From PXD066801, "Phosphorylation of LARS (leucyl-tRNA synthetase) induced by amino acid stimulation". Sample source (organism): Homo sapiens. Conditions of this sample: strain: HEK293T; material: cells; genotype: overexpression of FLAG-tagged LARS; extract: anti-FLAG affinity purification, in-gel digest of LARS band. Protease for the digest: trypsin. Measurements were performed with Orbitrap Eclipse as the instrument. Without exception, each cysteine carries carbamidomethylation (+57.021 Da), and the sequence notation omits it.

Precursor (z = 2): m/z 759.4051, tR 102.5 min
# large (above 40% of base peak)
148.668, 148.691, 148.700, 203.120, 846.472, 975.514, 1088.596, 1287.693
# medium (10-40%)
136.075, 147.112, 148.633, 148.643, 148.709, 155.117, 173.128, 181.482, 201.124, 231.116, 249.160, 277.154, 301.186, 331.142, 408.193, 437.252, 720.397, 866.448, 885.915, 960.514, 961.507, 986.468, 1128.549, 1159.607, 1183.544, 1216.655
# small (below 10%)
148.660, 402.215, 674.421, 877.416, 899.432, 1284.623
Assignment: VMAGALEGDIFIGPK
Est. probability: 70%
Other candidates: VMAGALEGDLFIGPK [30%]
These differ only by I and L, which have the same mass.
Measured neutral mass: 1516.796 Da
Marked peaks, assuming the first: 147.112 [y1]; 301.186 [y3]; 674.421 [y6]; 846.472 [y8]; 975.514 [y9]; 1088.596 [y10]; 1216.655 [y12]; 1287.693 [y13]; 231.116 [b2]; 203.120 [a2]; 331.142 [MAGA internal]
Further peaks fit a co-eluting peptide: YIMVPSGNMGVFDPTEIHNR/3 at m/z 759.70, with 277.154 [b2]; 408.193 [b3]; 866.448 [y7]; 1128.549 [y9]; 1284.623 [y11]